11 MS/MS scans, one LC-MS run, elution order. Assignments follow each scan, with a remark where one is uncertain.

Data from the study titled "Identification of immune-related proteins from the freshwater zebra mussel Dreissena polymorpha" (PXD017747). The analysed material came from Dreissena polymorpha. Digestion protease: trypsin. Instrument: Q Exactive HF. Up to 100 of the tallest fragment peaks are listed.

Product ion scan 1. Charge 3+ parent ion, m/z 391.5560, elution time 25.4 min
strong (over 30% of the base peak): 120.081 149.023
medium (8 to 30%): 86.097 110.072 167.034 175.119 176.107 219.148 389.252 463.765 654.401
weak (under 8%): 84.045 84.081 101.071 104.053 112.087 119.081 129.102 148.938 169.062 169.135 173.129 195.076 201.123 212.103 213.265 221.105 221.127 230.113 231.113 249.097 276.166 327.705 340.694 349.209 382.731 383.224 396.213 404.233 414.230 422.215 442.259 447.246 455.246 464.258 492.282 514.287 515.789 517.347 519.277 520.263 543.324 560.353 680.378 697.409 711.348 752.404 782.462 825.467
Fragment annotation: immonium F (120.081) | y1 (175.119) | immonium H (110.072) | a2 (219.148) | y3 (389.252) | y7++ (463.765) | immonium L/I (86.097) | y2 (276.166) | immonium Q (101.071) | y5 (697.409) | y5-NH3 (680.378) | y4 (560.353) | y5++ (349.209) | y4-NH3 (543.324) | y5-NH3++ (340.694) | y6 (825.467) | y7-NH3++ (455.246) | immonium R-NH3 (112.087) | immonium Q-NH3 (84.045) | y6-H2O++ (404.233)
Suggested sequence: VFTQHK(carb)LTR
Conf.: more likely than not
Close rivals: (carb)-VFTQHKLTR - less likely
From protein: FERM domain-containing protein (DPMN_055454, A0A9D4CQT9)

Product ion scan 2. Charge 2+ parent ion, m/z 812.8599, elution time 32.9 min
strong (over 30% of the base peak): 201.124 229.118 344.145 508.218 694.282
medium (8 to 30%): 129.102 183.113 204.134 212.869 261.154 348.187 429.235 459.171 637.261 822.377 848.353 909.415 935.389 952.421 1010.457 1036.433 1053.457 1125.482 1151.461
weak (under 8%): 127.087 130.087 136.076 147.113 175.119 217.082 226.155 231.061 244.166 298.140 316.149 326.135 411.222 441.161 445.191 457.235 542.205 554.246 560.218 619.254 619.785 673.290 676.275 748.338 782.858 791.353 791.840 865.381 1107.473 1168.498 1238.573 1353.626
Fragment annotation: b3 (344.145) | y7 (694.282) | b2 (229.118) | a2 (201.124) | y5 (508.218) | y1-H2O (129.102) | y11-NH3 (1151.461) | y4 (348.187) | y9-NH3 (935.389) | y3 (261.154) | y10-NH3 (1036.433) | y10 (1053.457) | y8-NH3 (848.353) | y2 (204.134) | y6 (637.261) | internal DDLD (459.171) | y9 (952.421) | y11 (1168.498) | b5-H2O (554.246) | b3-H2O (326.135) | internal DD (231.061) | y1 (147.113) | y8 (865.381) | internal DT (217.082) | internal DLDT (445.191) | a3 (316.149) | y7-H2O (676.275) | y1-NH3 (130.087) | y6-H2O (619.254)
Suggested sequence: LDDLDTSK(carb)GEC(cam)SGGK
Conf.: highly likely
Molecular formula: C63H105N19O29S | Precursor mass error: +0.4 ppm | Intensity explained: 71% | Bond coverage: 13 of 14 | From protein: Superoxide dismutase copper/zinc binding domain-containing protein (DPMN_117744, A0A9D4JL19)

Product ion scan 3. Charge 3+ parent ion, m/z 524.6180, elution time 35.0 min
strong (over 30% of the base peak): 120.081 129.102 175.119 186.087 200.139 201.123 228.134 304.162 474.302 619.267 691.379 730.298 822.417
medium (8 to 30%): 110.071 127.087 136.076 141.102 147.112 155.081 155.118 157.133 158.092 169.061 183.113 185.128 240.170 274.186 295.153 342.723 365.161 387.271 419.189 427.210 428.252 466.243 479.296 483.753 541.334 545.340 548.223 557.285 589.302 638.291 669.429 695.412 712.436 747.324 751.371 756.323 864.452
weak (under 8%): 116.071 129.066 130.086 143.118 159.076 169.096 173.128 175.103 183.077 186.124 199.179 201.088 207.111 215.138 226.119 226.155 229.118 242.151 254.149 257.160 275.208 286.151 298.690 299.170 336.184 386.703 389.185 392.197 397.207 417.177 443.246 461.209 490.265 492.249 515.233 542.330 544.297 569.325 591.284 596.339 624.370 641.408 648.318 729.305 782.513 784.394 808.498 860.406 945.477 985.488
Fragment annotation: y2 (304.162) | y1 (175.119) | y5 (619.267) | y6-NH3 (730.298) | y6 (747.324) | b6-NH3 (695.412) | b6 (712.436) | y3 (419.189) | y6-H2O++ (365.161) | y1-NH3 (158.092) | y2-H2O (286.151) | b4 (542.330) | y7 (860.406) | b7-NH3 (808.498) | b5-NH3 (624.370)
Suggested sequence: KLK(carb)EVALQAEDER
Conf.: more likely than not
Close rivals: K(carb)LKEVALQAEDER - less likely
From protein: Myosin motor domain-containing protein (DPMN_026642, A0A9D4RDQ0)

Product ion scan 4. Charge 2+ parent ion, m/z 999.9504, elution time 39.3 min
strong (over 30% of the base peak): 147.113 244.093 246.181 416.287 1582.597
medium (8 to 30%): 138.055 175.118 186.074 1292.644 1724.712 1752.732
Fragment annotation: y2 (246.181) | y4 (416.287) | b15 (1582.597) | y1 (147.113) | b3 (244.093)
Suggested sequence: GGEMSEDYNGAREADGIVK isolated at M+1
Conf.: highly likely
Molecular formula: C81H128N24O33S | Intensity explained: 74% | Bond coverage: 4 of 18 | From protein: Protein disulfide-isomerase (DPMN_114495, A0A9D4QRL5)

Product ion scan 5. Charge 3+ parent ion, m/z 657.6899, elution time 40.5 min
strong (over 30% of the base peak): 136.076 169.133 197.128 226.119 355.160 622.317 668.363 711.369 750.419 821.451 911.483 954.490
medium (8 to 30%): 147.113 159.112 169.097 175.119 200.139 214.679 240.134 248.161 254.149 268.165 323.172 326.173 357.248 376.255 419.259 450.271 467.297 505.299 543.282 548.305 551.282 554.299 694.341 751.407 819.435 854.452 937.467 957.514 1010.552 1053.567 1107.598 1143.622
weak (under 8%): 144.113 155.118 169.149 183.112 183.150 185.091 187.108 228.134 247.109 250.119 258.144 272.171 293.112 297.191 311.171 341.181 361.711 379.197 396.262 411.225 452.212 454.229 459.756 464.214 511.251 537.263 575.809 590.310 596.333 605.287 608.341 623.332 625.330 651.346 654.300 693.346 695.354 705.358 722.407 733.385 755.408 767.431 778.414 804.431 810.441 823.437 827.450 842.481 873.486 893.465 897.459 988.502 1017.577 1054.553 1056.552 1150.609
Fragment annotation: b8 (821.451) | y8 (954.490) | internal PQE (355.160) | y5 (711.369) | internal PQEPVA (622.317) | immonium Y (136.076) | b7 (750.419) | internal PVG (254.149) | b5 (554.299) | y8-NH3 (937.467) | y1 (147.113) | y3 (419.259) | b2 (200.139) | internal PQEPV (551.282) | y5-NH3 (694.341) | internal PVA (268.165) | y4 (548.305) | b6++ (326.173) | y2 (248.161) | b12-H2O (1143.622) | y9 (1053.567) | internal PQEP (452.212) | y6 (810.441) | internal QEPV (454.229) | b9++ (459.756) | b6 (651.346) | b8-NH3 (804.431) | y10 (1150.609) | b7-NH3 (733.385) | b10 (1017.577) | internal YEK(carb) (464.214) | b3 (297.191) | b5-NH3 (537.263) | y10++ (575.809) | b8++ (411.225) | internal PVGS (341.181) | y7 (897.459) | b2-NH3 (183.112)
Suggested sequence: AKPQEPVAPVGSVYEK(carb)TK
Conf.: highly likely
Molecular formula: C88H143N23O28 | Precursor mass error: +0.3 ppm | Intensity explained: 49% | Bond coverage: 15 of 17 | From protein: Drebrin-like protein (DPMN_098382, A0A9D4R6M6)

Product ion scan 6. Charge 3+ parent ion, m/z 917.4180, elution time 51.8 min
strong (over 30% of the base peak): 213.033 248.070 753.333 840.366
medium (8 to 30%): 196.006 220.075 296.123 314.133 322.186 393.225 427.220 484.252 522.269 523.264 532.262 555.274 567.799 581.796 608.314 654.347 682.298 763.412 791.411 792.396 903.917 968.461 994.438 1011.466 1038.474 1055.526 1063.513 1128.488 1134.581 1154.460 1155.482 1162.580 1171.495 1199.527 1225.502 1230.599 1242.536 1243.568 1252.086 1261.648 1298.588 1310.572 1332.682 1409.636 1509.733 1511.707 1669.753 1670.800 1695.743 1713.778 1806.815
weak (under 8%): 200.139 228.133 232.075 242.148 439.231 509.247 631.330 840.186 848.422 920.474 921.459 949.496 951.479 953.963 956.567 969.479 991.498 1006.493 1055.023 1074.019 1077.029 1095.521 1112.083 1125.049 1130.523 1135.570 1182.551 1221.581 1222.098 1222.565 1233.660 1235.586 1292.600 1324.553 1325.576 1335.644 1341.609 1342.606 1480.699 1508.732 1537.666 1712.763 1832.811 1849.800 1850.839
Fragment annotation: y7 (840.366) | b2 (248.070) | y6 (753.333) | y5 (682.298) | y23-NH3++ (1243.568) | y10 (1242.536) | internal PSELQ (555.274) | a2 (220.075) | y3 (393.225) | y10-NH3 (1225.502) | y9 (1171.495) | y9-NH3 (1154.460) | internal PSE (314.133) | y8-NH3 (994.438) | internal PSELQV (654.347) | y8 (1011.466) | internal PSEL (427.220) | internal PSE-H2O (296.123) | y4 (522.269) | y2 (322.186) | y16-NH3 (1695.743) | y23++ (1252.086) | b14 (1409.636) | y16 13C (1713.778) | b9 (1038.474) | b15 13C (1509.733) | b13 (1310.572) | y16 (1712.763) | internal LQ (242.148) | internal AC(cam) (232.075) | y11-NH3 (1324.553) | b15 (1508.732) | y11 13C (1342.606) | y11 (1341.609) | y20++ (1095.521) | y17-NH3 (1832.811) | y14-NH3 (1537.666) | internal QV-CO (200.139) | internal QV (228.133)
Suggested sequence: SC(cam)PSELQVHGTGGVVAC(cam)K(carb)SAC(cam)EAFR
Conf.: highly likely
Molecular formula: C112H180N36O39S3 | Precursor mass error: -1.8 ppm | Intensity explained: 54% | Bond coverage: 14 of 24 | From protein: Thaumatin-like protein (DPMN_098697, A0A9D4LCL7)

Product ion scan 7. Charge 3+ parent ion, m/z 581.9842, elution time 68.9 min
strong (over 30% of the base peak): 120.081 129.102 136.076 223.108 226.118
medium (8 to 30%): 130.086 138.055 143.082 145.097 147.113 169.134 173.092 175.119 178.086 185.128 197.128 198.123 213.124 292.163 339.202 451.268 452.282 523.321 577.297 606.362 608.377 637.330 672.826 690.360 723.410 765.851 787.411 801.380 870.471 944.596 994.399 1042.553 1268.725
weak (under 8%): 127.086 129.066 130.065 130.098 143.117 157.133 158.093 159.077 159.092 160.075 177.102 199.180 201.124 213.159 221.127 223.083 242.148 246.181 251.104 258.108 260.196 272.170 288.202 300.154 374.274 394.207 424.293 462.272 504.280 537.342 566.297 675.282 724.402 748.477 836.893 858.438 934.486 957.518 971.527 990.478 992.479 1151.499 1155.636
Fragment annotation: a2 (223.108) | immonium F (120.081) | y1-H2O (129.102) | immonium Y (136.076) | internal PQL (339.202) | y6 (723.410) | y1 (147.113) | y5 (608.377) | y9 (1042.553) | y11 (1268.725) | internal PQLLA (523.321) | y7 (870.471) | y1-NH3 (130.086) | y8 (971.527) | y10 (1155.636) | y3 (374.274) | internal AYKV (462.272) | y4 (537.342) | y2 (246.181) | b2 (251.104)
Suggested sequence: SYPQLLATFN(deam)AYKVK
Conf.: almost certain
Molecular formula: C83H126N18O23 | Precursor mass error: +3.7 ppm | Intensity explained: 41% | Bond coverage: 12 of 14 | From protein: Annexin (DPMN_098065, A0A9D4R6A9)

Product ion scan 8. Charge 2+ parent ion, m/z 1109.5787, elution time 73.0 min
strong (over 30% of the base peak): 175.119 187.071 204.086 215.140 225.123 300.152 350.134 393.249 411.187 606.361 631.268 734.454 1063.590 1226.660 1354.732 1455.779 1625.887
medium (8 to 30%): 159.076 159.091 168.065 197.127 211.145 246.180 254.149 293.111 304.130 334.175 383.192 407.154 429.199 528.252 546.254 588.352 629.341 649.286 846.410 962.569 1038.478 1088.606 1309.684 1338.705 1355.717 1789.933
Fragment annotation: y12 (1455.779) | internal GE (187.071) | y10 (1226.660) | y14 (1625.887) | b6-H2O (631.268) | y6 (734.454) | a2 (215.140) | y11 (1354.732) | b4-H2O (411.187) | b3 (300.152) | y3 (393.249) | y5 (606.361) | internal GEY (350.134) | b2-H2O (225.123) | y2 (246.180) | b6 (649.286) | internal GE-CO (159.076) | b4 (429.199) | y8 (962.569) | internal EY (293.111) | internal GEYG (407.154) | internal YGL (334.175)
Suggested sequence: ELGEYGLTQYTEVKNVFVK isolated at M+1
Conf.: almost certain
Molecular formula: C102H157N23O32 | Intensity explained: 64% | Bond coverage: 12 of 18 | From protein: Omega-crystallin (DPMN_143512, A0A9D4GGH5)

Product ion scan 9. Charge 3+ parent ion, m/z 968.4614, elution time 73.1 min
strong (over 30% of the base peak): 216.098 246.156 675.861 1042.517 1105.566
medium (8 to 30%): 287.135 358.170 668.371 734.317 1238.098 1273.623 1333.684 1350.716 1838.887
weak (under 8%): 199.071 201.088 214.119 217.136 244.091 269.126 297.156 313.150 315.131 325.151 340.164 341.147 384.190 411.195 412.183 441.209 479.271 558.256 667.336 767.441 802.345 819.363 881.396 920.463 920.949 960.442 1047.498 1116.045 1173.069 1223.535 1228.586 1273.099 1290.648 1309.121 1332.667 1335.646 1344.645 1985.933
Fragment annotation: y2 (246.156) | y12++ (675.861) | b2 (216.098) | y18++ (1042.517) | b3 (287.135) | y12 (1350.716) | internal PFC(cam)TID (734.317) | y12-NH3 (1333.684) | y22++ (1273.623) | b4 (358.170) | y21++ (1238.098) | y6 (668.371) | y19++ (1116.045) | y24++ (1344.645) | b4-NH3 (341.147) | y23++ (1309.121) | y7 (767.441) | y16++ (920.463) | y12-NH3++ (667.336) | y24-H2O++ (1335.646) | y4-NH3 (441.209) | b2-NH3 (199.071) | b6 (558.256) | b3-H2O (269.126) | internal AAA (214.119) | b8-H2O (802.345) | internal AE (201.088) | b4-H2O (340.164) | b5-H2O (411.195) | internal NE (244.091) | b5-NH3 (412.183)
Suggested sequence: SQAAAEN(deam)FPFC(cam)TIDPNESRVPIPDAR
Conf.: more likely than not
Close rivals: SQAAAENFPFC(cam)TIDPNESRVPIPDAR isolated at M+1 - less likely

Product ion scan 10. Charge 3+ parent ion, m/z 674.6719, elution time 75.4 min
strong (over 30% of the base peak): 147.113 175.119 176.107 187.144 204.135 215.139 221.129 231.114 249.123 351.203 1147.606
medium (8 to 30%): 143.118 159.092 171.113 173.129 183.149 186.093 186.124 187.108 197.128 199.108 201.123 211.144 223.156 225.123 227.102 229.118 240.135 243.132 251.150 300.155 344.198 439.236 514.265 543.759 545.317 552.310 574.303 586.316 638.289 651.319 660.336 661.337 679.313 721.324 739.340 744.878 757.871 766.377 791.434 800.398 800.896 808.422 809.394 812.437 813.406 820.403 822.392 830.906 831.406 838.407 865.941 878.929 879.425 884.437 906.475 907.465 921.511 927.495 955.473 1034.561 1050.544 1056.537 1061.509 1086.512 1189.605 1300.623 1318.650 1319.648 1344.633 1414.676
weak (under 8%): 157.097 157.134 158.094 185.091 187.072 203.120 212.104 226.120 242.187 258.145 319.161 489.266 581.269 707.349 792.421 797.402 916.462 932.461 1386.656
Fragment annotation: no ion series assigned
Suggested sequence: not identified

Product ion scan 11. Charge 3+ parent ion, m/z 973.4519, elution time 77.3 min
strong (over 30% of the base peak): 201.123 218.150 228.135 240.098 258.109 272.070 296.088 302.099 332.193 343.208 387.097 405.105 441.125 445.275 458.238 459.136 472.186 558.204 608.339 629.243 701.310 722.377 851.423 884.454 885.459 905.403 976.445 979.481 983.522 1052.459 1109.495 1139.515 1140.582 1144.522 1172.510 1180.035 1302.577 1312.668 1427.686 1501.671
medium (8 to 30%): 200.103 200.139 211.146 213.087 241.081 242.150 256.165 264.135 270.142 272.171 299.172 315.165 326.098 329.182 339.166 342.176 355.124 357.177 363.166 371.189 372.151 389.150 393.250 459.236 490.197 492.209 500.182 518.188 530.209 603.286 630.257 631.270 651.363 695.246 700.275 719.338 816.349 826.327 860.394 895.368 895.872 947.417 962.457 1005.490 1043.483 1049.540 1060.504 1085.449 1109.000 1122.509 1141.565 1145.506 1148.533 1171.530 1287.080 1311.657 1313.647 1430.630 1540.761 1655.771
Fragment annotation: y9 (1139.515) | y3 (332.193) | y10 (1302.577) | y4 (445.275) | y12 (1501.671) | y2 (218.150) | b2 (201.123) | y6 (722.377) | y8 (979.481) | y7 (851.423) | b10-NH3 (1172.510) | y5 (608.339) | y2-H2O (200.139) | y3-NH3 (315.165) | y8-NH3 (962.457) | y11 (1430.630) | b9-NH3 (1043.483) | b8 (947.417) | b6 (719.338) | b9 (1060.504) | internal NLE (357.177) | b7-NH3 (816.349) | internal QEN (372.151) | internal NLE-H2O (339.166) | b10-H2O (1171.530) | b3 (329.182) | internal AQY (363.166) | internal QVA (299.172) | internal LQE (371.189) | internal NNL (342.176)
Suggested sequence: SLQENFNNLEQVAQYC(cam)QENYLNAK isolated at M+1
Conf.: almost certain
Molecular formula: C125H189N35O44S | Intensity explained: 31% | Bond coverage: 16 of 23 | From protein: t-SNARE coiled-coil homology domain-containing protein (DPMN_079587, A0A9D3YU16)